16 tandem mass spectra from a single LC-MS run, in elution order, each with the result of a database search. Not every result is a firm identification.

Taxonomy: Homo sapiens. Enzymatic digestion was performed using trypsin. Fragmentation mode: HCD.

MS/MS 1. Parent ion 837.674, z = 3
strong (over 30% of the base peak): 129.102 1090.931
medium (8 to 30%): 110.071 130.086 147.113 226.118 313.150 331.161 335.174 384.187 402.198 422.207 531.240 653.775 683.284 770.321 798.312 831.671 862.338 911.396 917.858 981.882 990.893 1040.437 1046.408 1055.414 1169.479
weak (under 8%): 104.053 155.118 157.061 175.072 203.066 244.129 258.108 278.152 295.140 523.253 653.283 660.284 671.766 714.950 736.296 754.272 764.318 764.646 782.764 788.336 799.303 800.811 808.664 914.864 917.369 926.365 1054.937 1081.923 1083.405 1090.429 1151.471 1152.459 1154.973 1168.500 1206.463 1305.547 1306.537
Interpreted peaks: 129.102 is y1-H2O, 1090.931 is y18²⁺, 770.321 is y19³⁺, 402.198 is b4, 1055.414 is y17²⁺, 1040.437 is y9, 683.284 is y6, 384.187 is b4-H2O, 911.396 is y8, 147.113 is y1, 110.071 is Imm-H, 798.312 is y7, 990.893 is y16²⁺, 917.858 is y15-NH3²⁺, 1169.479 is y10, 422.207 is y4, 831.671 is precursor-H2O³⁺, 1046.408 is y17-H2O²⁺, 862.338 is y14²⁺, 653.775 is y11²⁺, 130.086 is y1-NH3, 335.174 is y3, 331.161 is b3, 313.150 is b3-H2O, 981.882 is y16-H2O²⁺, 531.240 is b5, 1306.537 is y11, 736.296 is b12²⁺, 914.864 is b15²⁺, 926.365 is y15²⁺, 244.129 is internal DK, 800.811 is b13²⁺, 1151.471 is y10-H2O, 917.369 is y15-H2O²⁺, 1081.923 is y18-H2O²⁺, 278.152 is y2, 660.284 is b6, 1154.973 is y19²⁺, 523.253 is y5, 671.766 is b11²⁺, 203.066 is b2, 175.072 is a2, 104.053 is Imm-M, 788.336 is b7, 808.664 is y20³⁺, 1152.459 is y10-NH3, 258.108 is internal EQ
Peptide: SDKAEEQC[+57.0215]QEHQ[+0.9840]ELDC[+57.0215]TSGMK (confidence 85%); alternatively SDKAEEQC[+57.0215]Q[+0.9840]EHQELDC[+57.0215]TSGMK (confidence 15%)
Positional isomers that this scan does not fully resolve.
Calculated monoisotopic mass: 2509.9996 Da

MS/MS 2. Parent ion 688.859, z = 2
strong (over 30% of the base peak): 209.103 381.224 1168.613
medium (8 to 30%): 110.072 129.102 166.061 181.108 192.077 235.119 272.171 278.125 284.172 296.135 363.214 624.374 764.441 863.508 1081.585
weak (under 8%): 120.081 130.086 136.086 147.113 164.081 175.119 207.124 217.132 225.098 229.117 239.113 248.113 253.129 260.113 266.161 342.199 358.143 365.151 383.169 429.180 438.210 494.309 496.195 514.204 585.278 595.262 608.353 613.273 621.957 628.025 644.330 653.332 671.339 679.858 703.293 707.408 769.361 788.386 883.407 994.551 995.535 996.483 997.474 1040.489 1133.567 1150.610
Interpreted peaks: 209.103 is b2, 381.224 is y3, 1168.613 is y11, 110.072 is Imm-H, 235.119 is internal PH, 764.441 is y7, 296.135 is b3, 181.108 is a2, 1081.585 is y10, 863.508 is y8, 129.102 is y1-H2O, 363.214 is y3-H2O, 278.125 is b3-H2O, 284.172 is y2, 608.353 is y5, 653.332 is y12²⁺, 514.204 is b5, 679.858 is precursor-H2O²⁺, 225.098 is internal HS, 994.551 is y9, 266.161 is y2-H2O, 613.273 is b6, 147.113 is y1, 496.195 is b5-H2O, 883.407 is b9, 365.151 is b4-H2O, 1150.610 is y11-H2O, 383.169 is b4, 996.483 is b10, 207.124 is internal PH-CO, 494.309 is y4, 769.361 is b8, 644.330 is y12-H2O²⁺, 130.086 is y1-NH3, 595.262 is b6-H2O, 585.278 is a6
Peptide: AHSSMVGVNLPHK (confidence 99%)
Calculated monoisotopic mass: 1375.7031 Da

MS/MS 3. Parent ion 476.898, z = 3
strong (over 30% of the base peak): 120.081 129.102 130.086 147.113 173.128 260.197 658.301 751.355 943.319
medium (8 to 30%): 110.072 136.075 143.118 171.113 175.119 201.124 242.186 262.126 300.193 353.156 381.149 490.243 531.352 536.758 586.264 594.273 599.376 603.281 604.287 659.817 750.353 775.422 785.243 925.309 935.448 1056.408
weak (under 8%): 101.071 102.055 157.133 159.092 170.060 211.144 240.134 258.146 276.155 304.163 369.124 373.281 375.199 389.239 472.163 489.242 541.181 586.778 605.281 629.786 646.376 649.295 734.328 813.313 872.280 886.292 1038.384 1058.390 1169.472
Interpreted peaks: 129.102 is y1-H2O, 658.301 is y12²⁺, 147.113 is y1, 260.197 is y2, 130.086 is y1-NH3, 110.072 is Imm-H, 1056.408 is b10, 536.758 is y9²⁺, 935.448 is y8, 171.113 is b2, 381.149 is internal GADH, 594.273 is y10²⁺, 143.118 is a2, 531.352 is y5, 242.186 is y2-H2O, 775.422 is y7, 649.295 is y12-H2O²⁺, 629.786 is y11²⁺, 646.376 is y6, 1038.384 is b10-H2O, 102.055 is Imm-E, 373.281 is y3
Peptide: LGADHC[+57.0215]EDSAILK (confidence 99%)
Calculated monoisotopic mass: 1427.6715 Da
Probably co-isolated: SLFNNAER, charge 2, m/z 475.74; its peaks: 175.119 is y1, 201.124 is b2, 304.163 is y2, 375.199 is y3, 489.242 is y4, 603.281 is y5, 750.353 is y6

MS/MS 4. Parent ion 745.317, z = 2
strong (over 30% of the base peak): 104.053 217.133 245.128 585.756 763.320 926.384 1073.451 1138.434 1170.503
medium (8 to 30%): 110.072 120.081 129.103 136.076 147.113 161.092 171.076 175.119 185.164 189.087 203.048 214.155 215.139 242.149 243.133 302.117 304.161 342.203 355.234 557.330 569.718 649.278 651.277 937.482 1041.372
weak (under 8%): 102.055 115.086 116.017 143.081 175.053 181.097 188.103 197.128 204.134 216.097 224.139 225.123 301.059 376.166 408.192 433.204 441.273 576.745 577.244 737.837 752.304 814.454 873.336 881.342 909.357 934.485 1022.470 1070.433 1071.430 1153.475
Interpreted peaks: 1170.503 is y9, 104.053 is Imm-M, 926.384 is y7, 1073.451 is y8, 217.133 is internal PF-CO, 585.756 is y9²⁺, 763.320 is y6, 245.128 is internal PF, 189.087 is b2, 175.119 is y1, 136.076 is Imm-Y, 304.161 is y2, 649.278 is y5, 171.076 is b2-H2O, 161.092 is a2, 302.117 is b3-H2O, 120.081 is Imm-F, 651.277 is y10²⁺, 408.192 is internal PFY, 433.204 is y3, 909.357 is y7-NH3, 1153.475 is y9-NH3, 577.244 is y9-NH3²⁺, 102.055 is Imm-E, 376.166 is internal MPF
Peptide: TSMPFYNSEEER (confidence 99%)
Calculated monoisotopic mass: 1488.6191 Da

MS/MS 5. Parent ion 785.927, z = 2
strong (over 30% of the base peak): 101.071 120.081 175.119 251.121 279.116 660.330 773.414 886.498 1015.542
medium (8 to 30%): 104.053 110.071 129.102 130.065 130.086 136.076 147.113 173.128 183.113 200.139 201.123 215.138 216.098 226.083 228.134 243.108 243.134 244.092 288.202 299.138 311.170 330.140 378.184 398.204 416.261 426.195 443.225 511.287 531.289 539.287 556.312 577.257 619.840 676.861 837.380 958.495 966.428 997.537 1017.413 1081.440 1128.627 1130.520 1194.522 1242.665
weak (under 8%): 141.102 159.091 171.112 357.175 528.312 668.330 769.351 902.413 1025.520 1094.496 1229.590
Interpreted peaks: 1015.542 is y8, 773.414 is y6, 886.498 is y7, 660.330 is y5, 175.119 is y1, 101.071 is Imm-Q, 416.261 is y3, 1242.665 is y10, 443.225 is b4, 1128.627 is y9, 531.289 is y4, 216.098 is internal SQ, 311.170 is b3-H2O, 243.108 is internal QN, 426.195 is b4-NH3, 330.140 is internal SQN, 201.123 is b2, 997.537 is y8-H2O, 288.202 is y2, 200.139 is internal NI-CO, 183.113 is b2-H2O, 173.128 is a2, 539.287 is b5-NH3, 228.134 is internal NI, 676.861 is y11-H2O²⁺, 556.312 is b5, 215.138 is internal IE-CO, 244.092 is internal DQ, 243.134 is internal IE, 668.330 is b6-NH3, 357.175 is internal NIE, 528.312 is a5
Peptide: LSQNIEILEDQIR (confidence 99%)
Calculated monoisotopic mass: 1569.8362 Da

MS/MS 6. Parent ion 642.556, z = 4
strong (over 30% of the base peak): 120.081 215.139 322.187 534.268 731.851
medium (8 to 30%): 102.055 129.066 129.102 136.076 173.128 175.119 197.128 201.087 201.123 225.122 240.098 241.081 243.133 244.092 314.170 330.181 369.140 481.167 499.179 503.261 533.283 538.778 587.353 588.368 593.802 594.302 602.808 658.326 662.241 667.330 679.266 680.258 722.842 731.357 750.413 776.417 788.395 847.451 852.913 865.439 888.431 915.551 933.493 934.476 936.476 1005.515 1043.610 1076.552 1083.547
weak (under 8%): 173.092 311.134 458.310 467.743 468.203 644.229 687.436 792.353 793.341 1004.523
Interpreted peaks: 322.187 is y2, 215.139 is internal EL-CO, 120.081 is Imm-F, 731.851 is y13²⁺, 534.268 is y4, 102.055 is Imm-E, 136.076 is Imm-Y, 667.330 is y12²⁺, 201.087 is internal AE, 934.476 is y8, 243.133 is internal EL, 788.395 is y14²⁺, 1076.552 is y10, 1005.515 is y9, 175.119 is y1, 679.266 is b7, 888.431 is y16²⁺, 538.778 is y10²⁺, 662.241 is b7-NH3, 852.913 is y15²⁺, 503.261 is y9²⁺, 602.808 is y11²⁺, 594.302 is y11-NH3²⁺, 722.842 is y13-H2O²⁺, 244.092 is internal DGA, 593.802 is y11-H2O²⁺, 314.170 is internal LAE, 658.326 is y12-H2O²⁺, 225.122 is internal EL-H2O, 847.451 is y7, 129.066 is internal GA, 792.353 is b8, 467.743 is y8²⁺, 173.092 is internal AE-CO
Peptide: YSNDGAALAELEEQAASANKPN[+0.9840]FR (confidence 95%); alternatively YSNDGAALAELEEQAASAN[+0.9840]KPNFR (confidence 5%)
Positional isomers that this scan does not fully resolve.
Calculated monoisotopic mass: 2566.1936 Da

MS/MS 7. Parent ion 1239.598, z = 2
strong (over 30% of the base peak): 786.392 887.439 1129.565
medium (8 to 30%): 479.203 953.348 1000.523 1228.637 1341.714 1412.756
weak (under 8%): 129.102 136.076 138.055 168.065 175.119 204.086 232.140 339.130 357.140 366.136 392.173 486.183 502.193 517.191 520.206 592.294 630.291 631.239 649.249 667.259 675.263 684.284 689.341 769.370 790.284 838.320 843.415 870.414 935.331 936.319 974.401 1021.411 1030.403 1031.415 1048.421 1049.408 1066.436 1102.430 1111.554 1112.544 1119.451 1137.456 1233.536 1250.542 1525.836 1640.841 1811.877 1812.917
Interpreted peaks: 786.392 is y7, 887.439 is y8, 1129.565 is y10, 1228.637 is y11, 1412.756 is y13, 1000.523 is y9, 1341.714 is y12, 479.203 is y4, 953.348 is b9, 689.341 is y6, 136.076 is Imm-Y, 769.370 is y7-NH3, 392.173 is y3, 936.319 is b9-NH3, 1137.456 is b11, 1066.436 is b10, 175.119 is y1, 935.331 is b9-H2O, 1525.836 is y14, 232.140 is y2, 1111.554 is y10-H2O, 649.249 is b6-H2O, 1049.408 is b10-NH3, 667.259 is b6, 366.136 is b3, 1048.421 is b10-H2O, 1640.841 is y15, 592.294 is y5, 1119.451 is b11-H2O, 520.206 is b5-H2O, 870.414 is y8-NH3, 1250.542 is b12, 1112.544 is y10-NH3, 838.320 is b8, 1233.536 is b12-NH3
Peptide: YN[+0.9840]SATEGNDIALVEITPPISC[+57.0215]GR (confidence 98%)
Calculated monoisotopic mass: 2477.1744 Da

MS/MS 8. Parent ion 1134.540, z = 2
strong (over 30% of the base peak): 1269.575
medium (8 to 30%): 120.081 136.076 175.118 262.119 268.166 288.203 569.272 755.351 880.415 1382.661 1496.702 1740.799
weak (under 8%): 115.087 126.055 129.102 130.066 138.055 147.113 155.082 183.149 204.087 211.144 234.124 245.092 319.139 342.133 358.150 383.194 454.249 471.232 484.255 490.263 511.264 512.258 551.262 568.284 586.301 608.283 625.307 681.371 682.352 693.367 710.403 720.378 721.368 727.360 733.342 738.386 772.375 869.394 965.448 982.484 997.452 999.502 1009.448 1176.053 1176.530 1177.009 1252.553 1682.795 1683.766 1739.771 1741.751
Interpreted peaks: 1269.575 is y10, 288.203 is y2, 1496.702 is y12, 175.118 is y1, 569.272 is b6-NH3, 1382.661 is y11, 880.415 is y7, 755.351 is b7-NH3, 268.166 is internal GPL, 262.119 is b2, 136.076 is Imm-Y, 120.081 is Imm-F, 681.371 is internal PLGWNI, 183.149 is internal PL-CO, 1009.448 is y8, 234.124 is a2, 999.502 is b9, 490.263 is y4, 869.394 is b8-NH3, 733.342 is y6, 211.144 is internal PL, 568.284 is b6-H2O, 155.082 is internal GP, 512.258 is b5-NH3, 1682.795 is y13, 772.375 is b7, 982.484 is b9-NH3, 1252.553 is y10-NH3, 319.139 is b3, 471.232 is internal LGWN, 511.264 is b5-H2O, 586.301 is b6, 245.092 is b2-NH3, 358.150 is internal GWN
Peptide: NFGPLGWNIPYEFNESDLR (confidence 99%)
Calculated monoisotopic mass: 2267.0647 Da

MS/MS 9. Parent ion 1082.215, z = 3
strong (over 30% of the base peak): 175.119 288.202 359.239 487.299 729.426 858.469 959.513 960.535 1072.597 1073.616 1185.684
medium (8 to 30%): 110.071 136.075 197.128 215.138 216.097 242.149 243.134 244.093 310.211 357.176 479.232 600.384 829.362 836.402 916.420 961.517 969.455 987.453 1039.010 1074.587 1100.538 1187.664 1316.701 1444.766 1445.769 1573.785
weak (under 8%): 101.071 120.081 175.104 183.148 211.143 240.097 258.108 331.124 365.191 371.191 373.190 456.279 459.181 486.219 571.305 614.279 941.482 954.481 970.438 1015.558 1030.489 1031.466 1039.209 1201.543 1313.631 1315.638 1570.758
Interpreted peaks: 1072.597 is y9, 959.513 is y8, 175.119 is y1, 1185.684 is y10, 487.299 is y4, 858.469 is y7, 359.239 is y3, 729.426 is y6, 288.202 is y2, 600.384 is y5, 1316.701 is y11, 215.138 is b2, 1100.538 is b10, 244.093 is internal QD, 987.453 is b9, 310.211 is b3-H2O, 969.455 is b9-H2O, 916.420 is b8, 243.134 is internal LE, 357.176 is internal LQD, 197.128 is b2-H2O, 216.097 is internal SQ, 242.149 is internal LQ, 1445.769 is y12 13C, 1444.766 is y12, 101.071 is Imm-Q, 459.181 is internal SQDQ, 970.438 is b9-NH3, 373.190 is internal QMI, 331.124 is internal SQD, 371.191 is internal QLE, 571.305 is b5, 258.108 is internal EQ, 456.279 is b4, 1315.638 is b12, 486.219 is internal DQLE, 240.097 is internal EQ-H2O
Peptide: LTLQDTEDALSQDQLEQMILTEELQAIR (confidence 99%)
Calculated monoisotopic mass: 3243.6181 Da

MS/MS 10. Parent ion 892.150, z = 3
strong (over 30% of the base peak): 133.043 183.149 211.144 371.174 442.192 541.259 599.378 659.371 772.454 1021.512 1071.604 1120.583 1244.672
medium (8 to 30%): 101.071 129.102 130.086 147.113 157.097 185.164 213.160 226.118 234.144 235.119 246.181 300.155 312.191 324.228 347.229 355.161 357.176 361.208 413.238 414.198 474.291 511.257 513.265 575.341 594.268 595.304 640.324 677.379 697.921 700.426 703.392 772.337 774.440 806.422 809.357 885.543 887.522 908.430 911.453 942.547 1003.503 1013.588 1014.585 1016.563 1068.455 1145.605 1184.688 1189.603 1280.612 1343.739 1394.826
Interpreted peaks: 1071.604 is y10, 659.371 is y6, 183.149 is internal LP-CO, 133.043 is Imm-C(cam), 211.144 is internal LP, 1120.583 is b10, 772.454 is y7, 1021.512 is b9, 371.174 is internal C[+57.0215]PL, 1394.826 is y13, 147.113 is y1, 1280.612 is b11, 101.071 is Imm-Q, 1184.688 is y11, 885.543 is y8, 1014.585 is y9, 246.181 is y2, 1003.503 is b9-H2O, 361.208 is y3, 806.422 is b7, 185.164 is a2, 474.291 is y4, 300.155 is internal IGE, 511.257 is b9²⁺, 129.102 is y1-H2O, 677.379 is b6, 130.086 is y1-NH3, 357.176 is internal QLD, 324.228 is internal PLI, 213.160 is b2, 697.921 is y13²⁺, 235.119 is internal PH, 413.238 is internal LIGE, 414.198 is internal GQLD, 594.268 is internal PHMVE
Peptide: VLPHMVESQVC[+57.0215]PLIGEILGQLDVK (confidence 99%)
Calculated monoisotopic mass: 2673.4234 Da

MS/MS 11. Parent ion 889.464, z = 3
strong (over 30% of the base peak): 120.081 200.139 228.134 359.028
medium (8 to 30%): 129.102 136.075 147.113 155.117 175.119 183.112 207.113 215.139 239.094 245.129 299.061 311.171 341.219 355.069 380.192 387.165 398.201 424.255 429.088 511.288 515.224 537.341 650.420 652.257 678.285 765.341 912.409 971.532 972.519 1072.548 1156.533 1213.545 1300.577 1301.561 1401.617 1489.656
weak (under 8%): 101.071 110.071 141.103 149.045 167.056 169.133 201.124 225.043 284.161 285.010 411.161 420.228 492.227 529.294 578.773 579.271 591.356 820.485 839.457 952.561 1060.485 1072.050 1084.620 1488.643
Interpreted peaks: 200.139 is a2, 228.134 is b2, 120.081 is Imm-F, 652.257 is y5, 1213.545 is y10, 1156.533 is y9, 537.341 is internal PVNLL, 765.341 is y6, 424.255 is internal LPVN, 912.409 is y7, 1300.577 is y11, 311.171 is internal PVN, 398.201 is b4-H2O, 1401.617 is y12, 650.420 is internal PVNLLL, 129.102 is y1-H2O, 183.112 is internal IS-H2O, 147.113 is y1, 341.219 is internal NLL, 511.288 is b5-H2O, 215.139 is internal TL, 1489.656 is y13 13C, 245.129 is internal PF, 952.561 is b9, 1488.643 is y13, 579.271 is y9²⁺ 13C, 839.457 is b8, 529.294 is b5, 201.124 is internal IS, 578.773 is y9²⁺, 492.227 is y4
Peptide: NISTLPVNLLLSTSGPFFIC[+57.0215]ETDK (confidence 99%)
Calculated monoisotopic mass: 2665.3673 Da

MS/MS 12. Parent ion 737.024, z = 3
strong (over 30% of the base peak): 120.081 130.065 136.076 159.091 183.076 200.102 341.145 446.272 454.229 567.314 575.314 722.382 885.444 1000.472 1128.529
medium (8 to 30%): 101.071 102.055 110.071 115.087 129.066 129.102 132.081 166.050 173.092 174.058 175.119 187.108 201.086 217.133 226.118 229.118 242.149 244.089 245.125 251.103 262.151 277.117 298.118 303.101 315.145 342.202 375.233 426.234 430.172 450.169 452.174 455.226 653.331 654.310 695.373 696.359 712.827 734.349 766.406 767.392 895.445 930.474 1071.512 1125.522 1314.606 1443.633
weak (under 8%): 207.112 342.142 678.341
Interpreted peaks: 159.091 is Imm-W, 722.382 is y6, 1128.529 is y10, 136.076 is Imm-Y, 885.444 is y7, 575.314 is y5, 1000.472 is y8, 446.272 is y4, 120.081 is Imm-F, 200.102 is b2, 183.076 is b2-NH3, 1314.606 is y11, 175.119 is y1, 262.151 is y2, 1071.512 is y9, 226.118 is internal QP, 375.233 is y3, 101.071 is Imm-Q, 696.359 is internal PQ[+0.9840]DLIQ, 654.310 is b6, 430.172 is internal WGAD, 895.445 is b8, 102.055 is Imm-E, 767.392 is b7, 242.149 is internal IQ, 173.092 is internal EA-CO, 129.066 is internal GA, 201.086 is internal EA, 277.117 is internal FE, 712.827 is y12-H2O²⁺, 229.118 is internal DL, 245.125 is y2-NH3, 315.145 is internal QW, 342.202 is internal DLI
Peptide: AQPQ[+0.9840]DLIQWGADYFEALSR (confidence 60%); alternatively AQPQDLIQ[+0.9840]WGADYFEALSR (confidence 30%); alternatively AQ[+0.9840]PQDLIQWGADYFEALSR (confidence 10%)
Positional isomers that this scan does not fully resolve.

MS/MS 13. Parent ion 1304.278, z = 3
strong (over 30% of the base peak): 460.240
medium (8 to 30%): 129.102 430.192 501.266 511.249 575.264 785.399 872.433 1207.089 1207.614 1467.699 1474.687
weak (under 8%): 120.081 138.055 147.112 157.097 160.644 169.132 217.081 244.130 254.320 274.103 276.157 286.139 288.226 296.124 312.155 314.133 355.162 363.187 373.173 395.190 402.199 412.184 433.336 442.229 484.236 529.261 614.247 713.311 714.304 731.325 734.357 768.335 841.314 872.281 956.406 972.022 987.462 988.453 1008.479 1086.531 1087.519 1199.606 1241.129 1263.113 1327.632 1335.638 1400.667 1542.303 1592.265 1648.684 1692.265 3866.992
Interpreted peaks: 460.240 is y4, 872.433 is y8, 1207.089 is y22²⁺, 785.399 is y7, 430.192 is b5, 575.264 is y5, 129.102 is a2, 501.266 is a6, 1467.699 is y13, 511.249 is b6-H2O, 529.261 is b6, 274.103 is internal GES, 244.130 is internal SGV, 147.112 is y1, 412.184 is b5-H2O, 1199.606 is y11, 987.462 is y9, 286.139 is b3, 312.155 is internal PVD, 363.187 is y3, 402.199 is a5, 1263.113 is y23-NH3²⁺, 157.097 is b2, 373.173 is b4, 442.229 is y4-H2O, 120.081 is Imm-F, 296.124 is internal PSE-H2O, 713.311 is b8-H2O, 1086.531 is y10, 734.357 is y13²⁺, 1335.638 is y24²⁺, 276.157 is y2, 355.162 is b4-H2O, 731.325 is b8, 217.081 is internal ES, 314.133 is internal PSE
Peptide: VGESGVSDSFFEQEPVDTVSSLFHMLVDSPIDPSEK (confidence 99%)
Calculated monoisotopic mass: 3909.8142 Da

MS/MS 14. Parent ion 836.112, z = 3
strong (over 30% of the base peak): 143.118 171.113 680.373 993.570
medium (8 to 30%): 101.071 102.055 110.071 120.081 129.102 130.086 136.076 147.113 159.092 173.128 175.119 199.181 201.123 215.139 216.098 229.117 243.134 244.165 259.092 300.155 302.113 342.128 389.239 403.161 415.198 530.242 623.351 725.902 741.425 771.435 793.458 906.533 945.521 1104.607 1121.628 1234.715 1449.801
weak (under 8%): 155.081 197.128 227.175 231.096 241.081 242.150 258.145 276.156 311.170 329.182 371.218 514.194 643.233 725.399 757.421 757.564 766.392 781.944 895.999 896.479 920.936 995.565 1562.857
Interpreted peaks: 143.118 is a2, 680.373 is y6, 171.113 is b2, 993.570 is y9, 793.458 is y7, 129.102 is y1-H2O, 1449.801 is y13, 1121.628 is y10, 159.092 is Imm-W, 403.161 is internal TWD, 1234.715 is y11, 102.055 is Imm-E, 147.113 is y1, 1104.607 is y10-NH3, 259.092 is internal EE, 110.071 is Imm-H, 623.351 is y5, 300.155 is b3, 201.123 is internal LS, 215.139 is internal LE-CO, 216.098 is internal SQ, 130.086 is y1-NH3, 101.071 is Imm-Q, 302.113 is internal WD, 906.533 is y8, 415.198 is internal WDL, 173.128 is internal LS-CO, 243.134 is internal LE, 530.242 is b5, 389.239 is y3, 725.902 is y13²⁺ 13C, 199.181 is internal LL-CO, 229.117 is internal DL, 329.182 is internal LSQ, 227.175 is internal LL, 231.096 is internal ET, 241.081 is internal EE-H2O, 725.399 is y13²⁺, 242.150 is internal QL, 895.999 is y16²⁺, 258.145 is y2-H2O, 276.156 is y2, 781.944 is y14²⁺, 155.081 is internal GP, 311.170 is internal LSQ-H2O
Peptide: GLEETWDLLSQLQSLLGPHLEK (confidence 99%)
Calculated monoisotopic mass: 2505.3115 Da

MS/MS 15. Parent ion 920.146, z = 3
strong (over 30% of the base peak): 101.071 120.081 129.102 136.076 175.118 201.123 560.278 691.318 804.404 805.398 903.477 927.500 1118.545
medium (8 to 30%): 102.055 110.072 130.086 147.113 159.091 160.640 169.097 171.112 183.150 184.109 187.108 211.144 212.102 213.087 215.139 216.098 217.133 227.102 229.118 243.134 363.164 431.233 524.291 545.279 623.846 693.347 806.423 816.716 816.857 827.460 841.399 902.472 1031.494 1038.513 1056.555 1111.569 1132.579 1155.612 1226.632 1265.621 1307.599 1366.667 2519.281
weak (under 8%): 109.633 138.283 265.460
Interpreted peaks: 804.404 is y6, 691.318 is y5, 120.081 is Imm-F, 903.477 is y7, 175.118 is y1, 560.278 is y4, 201.123 is internal LS, 1118.545 is y9, 101.071 is Imm-Q, 431.233 is y3, 806.423 is b8, 1265.621 is y10, 183.150 is internal PL-CO, 1132.579 is b12-H2O, 243.134 is internal LE, 184.109 is a2, 1366.667 is y11, 211.144 is internal PL, 215.139 is internal LE-CO, 363.164 is internal FSQ, 212.102 is b2, 693.347 is b7, 216.098 is internal SQ, 102.055 is Imm-E
Peptide: NPPLAEALLSGSLETFSQVLMEQQR (confidence 90%)
Calculated monoisotopic mass: 2757.4007 Da

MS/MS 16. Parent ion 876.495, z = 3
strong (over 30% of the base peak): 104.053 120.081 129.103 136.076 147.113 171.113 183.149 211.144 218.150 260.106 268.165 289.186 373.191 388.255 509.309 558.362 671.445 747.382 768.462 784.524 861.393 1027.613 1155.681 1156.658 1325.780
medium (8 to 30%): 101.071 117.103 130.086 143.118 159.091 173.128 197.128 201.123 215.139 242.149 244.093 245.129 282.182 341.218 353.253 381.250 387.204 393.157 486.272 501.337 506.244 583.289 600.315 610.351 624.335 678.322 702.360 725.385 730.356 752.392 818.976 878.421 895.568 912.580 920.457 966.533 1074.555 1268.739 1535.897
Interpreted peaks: 558.362 is y6, 289.186 is y3, 1027.613 is y10, 671.445 is y7, 388.255 is y4, 768.462 is y15²⁺, 260.106 is b2, 147.113 is y1, 268.165 is internal PLG, 747.382 is b6, 120.081 is Imm-F, 373.191 is b3, 183.149 is internal PL-CO, 1155.681 is y11, 218.150 is y2, 129.103 is y1-H2O, 784.524 is y8, 1325.780 is y13, 211.144 is internal PL, 171.113 is internal LG, 509.309 is internal PLGLQ, 104.053 is Imm-M, 861.393 is b7-NH3, 912.580 is y9, 486.272 is b4, 197.128 is internal IT-H2O, 341.218 is internal LLN, 1535.897 is y15, 878.421 is b7, 624.335 is internal PLGLQD, 506.244 is internal LNFM, 245.129 is internal MI, 600.315 is b5, 130.086 is y1-NH3, 101.071 is Imm-Q, 242.149 is internal LQ, 818.976 is y16²⁺, 244.093 is internal QD, 215.139 is internal IT, 583.289 is b5-NH3, 143.118 is internal LG-CO, 393.157 is internal NFM, 895.568 is y9-NH3, 730.356 is b6-NH3, 381.250 is internal PLGL, 387.204 is internal C[+57.0215]LL, 1074.555 is b9-H2O, 201.123 is y2-NH3, 1268.739 is y12, 501.337 is y5
Peptide: VC[+57.0215]LLNFMITPLGLQDQLLGIVAAK (confidence 99%)
Calculated monoisotopic mass: 2626.4590 Da